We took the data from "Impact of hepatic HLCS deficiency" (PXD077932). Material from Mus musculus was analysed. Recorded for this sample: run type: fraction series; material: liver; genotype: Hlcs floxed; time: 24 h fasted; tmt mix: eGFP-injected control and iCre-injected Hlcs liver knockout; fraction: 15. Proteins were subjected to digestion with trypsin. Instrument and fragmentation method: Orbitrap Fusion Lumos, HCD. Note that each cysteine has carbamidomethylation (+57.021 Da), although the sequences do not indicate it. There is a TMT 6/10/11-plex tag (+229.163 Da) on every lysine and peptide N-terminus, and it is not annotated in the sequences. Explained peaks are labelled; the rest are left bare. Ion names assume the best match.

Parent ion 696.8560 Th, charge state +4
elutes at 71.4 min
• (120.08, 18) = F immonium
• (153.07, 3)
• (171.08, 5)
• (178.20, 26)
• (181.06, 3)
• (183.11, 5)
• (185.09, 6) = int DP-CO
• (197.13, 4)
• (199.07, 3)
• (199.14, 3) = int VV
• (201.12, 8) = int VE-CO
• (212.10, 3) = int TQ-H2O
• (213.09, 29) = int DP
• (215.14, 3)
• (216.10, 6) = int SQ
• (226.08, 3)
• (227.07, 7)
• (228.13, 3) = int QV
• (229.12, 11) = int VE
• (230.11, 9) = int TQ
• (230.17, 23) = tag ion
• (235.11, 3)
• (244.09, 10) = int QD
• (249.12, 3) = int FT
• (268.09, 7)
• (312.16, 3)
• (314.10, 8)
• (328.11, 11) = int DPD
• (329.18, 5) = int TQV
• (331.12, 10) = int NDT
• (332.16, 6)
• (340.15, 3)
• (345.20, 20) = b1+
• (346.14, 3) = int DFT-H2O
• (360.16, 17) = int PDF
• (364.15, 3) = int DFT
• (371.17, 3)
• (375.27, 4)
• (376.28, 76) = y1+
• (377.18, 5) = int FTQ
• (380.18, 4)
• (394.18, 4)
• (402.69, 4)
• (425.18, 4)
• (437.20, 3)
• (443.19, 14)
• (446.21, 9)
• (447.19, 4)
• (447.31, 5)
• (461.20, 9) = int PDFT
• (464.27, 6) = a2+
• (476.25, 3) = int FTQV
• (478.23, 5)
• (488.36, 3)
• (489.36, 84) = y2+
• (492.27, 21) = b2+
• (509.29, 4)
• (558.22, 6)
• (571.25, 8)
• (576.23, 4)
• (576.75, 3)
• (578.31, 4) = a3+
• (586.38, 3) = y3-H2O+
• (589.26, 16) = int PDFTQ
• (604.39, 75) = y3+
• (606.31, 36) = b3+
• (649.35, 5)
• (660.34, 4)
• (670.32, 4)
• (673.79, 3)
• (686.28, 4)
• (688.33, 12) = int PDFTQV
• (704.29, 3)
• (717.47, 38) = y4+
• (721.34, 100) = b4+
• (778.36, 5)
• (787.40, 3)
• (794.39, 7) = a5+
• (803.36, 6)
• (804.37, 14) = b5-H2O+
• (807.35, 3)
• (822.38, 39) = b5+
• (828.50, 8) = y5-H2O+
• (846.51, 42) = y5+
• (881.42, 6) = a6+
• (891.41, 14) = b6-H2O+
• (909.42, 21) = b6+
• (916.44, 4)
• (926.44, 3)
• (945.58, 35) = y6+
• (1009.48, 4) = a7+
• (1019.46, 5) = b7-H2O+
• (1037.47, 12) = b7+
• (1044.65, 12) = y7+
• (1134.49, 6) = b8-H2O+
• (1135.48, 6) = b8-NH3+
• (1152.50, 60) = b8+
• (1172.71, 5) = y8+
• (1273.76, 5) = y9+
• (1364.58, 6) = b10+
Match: DFNDTSQDPDFTQVVELDLK (confident)
Modified residues: only the fixed ones
Error: +1.5 ppm
Intensity explained: 81%
Cleavages seen: 18 of 19
Neutral mass: 2783.395 Da